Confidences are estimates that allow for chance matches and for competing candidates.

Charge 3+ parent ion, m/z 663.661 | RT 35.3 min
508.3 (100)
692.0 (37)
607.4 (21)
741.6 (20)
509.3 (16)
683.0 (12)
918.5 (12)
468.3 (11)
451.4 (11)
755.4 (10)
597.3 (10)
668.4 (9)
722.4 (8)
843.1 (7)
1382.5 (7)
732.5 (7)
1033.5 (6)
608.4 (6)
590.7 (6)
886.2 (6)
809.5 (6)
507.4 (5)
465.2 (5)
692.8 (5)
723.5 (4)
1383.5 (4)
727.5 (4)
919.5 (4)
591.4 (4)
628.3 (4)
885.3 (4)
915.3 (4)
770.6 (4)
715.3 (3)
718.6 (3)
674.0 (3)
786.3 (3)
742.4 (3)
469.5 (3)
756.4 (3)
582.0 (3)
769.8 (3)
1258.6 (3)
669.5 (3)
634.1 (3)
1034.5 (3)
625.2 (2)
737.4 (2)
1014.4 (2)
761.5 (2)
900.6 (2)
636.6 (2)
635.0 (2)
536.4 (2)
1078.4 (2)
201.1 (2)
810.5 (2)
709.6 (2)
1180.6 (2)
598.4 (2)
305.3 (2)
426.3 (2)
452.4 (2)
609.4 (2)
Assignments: 451.4 y1, 452.4 y1 iso1, 468.3 b1, 469.5 b1 iso1, 508.3 y2, 509.3 y2 iso1, 536.4 y7++, 597.3 b2, 598.4 b2 iso1, 607.4 y3, 608.4 y3 iso1, 668.4 b3, 669.5 b3 iso1, 683.0 b9-H2O++, 692.0 b9++, 722.4 y4, 723.5 y4 iso1, 732.5 b10-H2O++, 737.4 b4-H2O, 741.6 b10++, 755.4 b4, 756.4 b4 iso1, 769.8 b11++, 809.5 y5, 810.5 y5 iso1, 918.5 b5, 919.5 b5 iso1, 1033.5 b6, 1034.5 b6 iso1, 1180.6 b7, 1382.5 b9, 1383.5 b9 iso1
Potential peptides:
- [+304.2054]-YEASYDM[+15.9949]SDVGK[+304.2054], probability 0.99
Modifications: an iTRAQ 8-plex tag on the N-terminus, oxidation on M7 and an iTRAQ 8-plex tag on K12
Calculated mass: 1987.9658 Da
Matched intensity: 76%
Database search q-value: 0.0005
From protein: ATP-dependent 6-phosphofructokinase, platelet type (Pfkp, P47860)
Neutral mass: 1987.961 Da
Order taken from the database: none

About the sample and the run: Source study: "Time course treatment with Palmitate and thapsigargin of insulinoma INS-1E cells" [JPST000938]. organism=Rattus rattus. Sample conditions: material: INS-1E insulinoma cells; strain: INS-1E. The peptides result from digestion with trypsin. The instrument in this experiment was LTQ Orbitrap Velos; ions were fragmented by CID. Fragments were measured at unit resolution, so match them within 0.5 m/z.